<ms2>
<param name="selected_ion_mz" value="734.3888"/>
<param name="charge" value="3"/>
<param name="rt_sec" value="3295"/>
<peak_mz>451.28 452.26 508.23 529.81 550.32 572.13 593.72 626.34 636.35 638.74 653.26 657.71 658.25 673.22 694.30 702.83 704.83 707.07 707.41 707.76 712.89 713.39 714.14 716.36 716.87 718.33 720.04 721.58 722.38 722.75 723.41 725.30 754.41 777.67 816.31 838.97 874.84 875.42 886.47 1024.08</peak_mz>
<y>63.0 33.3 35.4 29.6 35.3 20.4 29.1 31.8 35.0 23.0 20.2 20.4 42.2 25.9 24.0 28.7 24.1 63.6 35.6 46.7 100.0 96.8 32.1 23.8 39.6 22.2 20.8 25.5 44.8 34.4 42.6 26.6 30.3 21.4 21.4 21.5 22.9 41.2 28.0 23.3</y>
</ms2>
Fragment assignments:
y1: 451.28
y2 or y6^2: 508.23
b6^2: 529.81
y7^2: 572.13
b7^2: 593.72
y3: 636.35
b8^2: 658.25
b3: 694.30
y4: 723.41
y10^2: 754.41
y12^2: 875.42
y5: 886.47
Peptide call: [TMTpro]-M[Oxidation]IELHNQEYSQGK[TMTpro], probability 0.99
Mods: a TMTpro tag on the N-terminus, oxidation on M1 and a TMTpro tag on K13
Explained intensity: 30%
Backbone bonds with an ion: 8 of 12
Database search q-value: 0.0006
Precursor neutral mass: 2200.145 Da

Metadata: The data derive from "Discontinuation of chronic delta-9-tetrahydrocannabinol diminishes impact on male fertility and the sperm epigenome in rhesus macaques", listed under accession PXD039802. Derived from Macaca mulatta. Enzyme used for proteolysis: trypsin. The mass spectrometer was Orbitrap Fusion. Fragment tolerance: 0.5 m/z.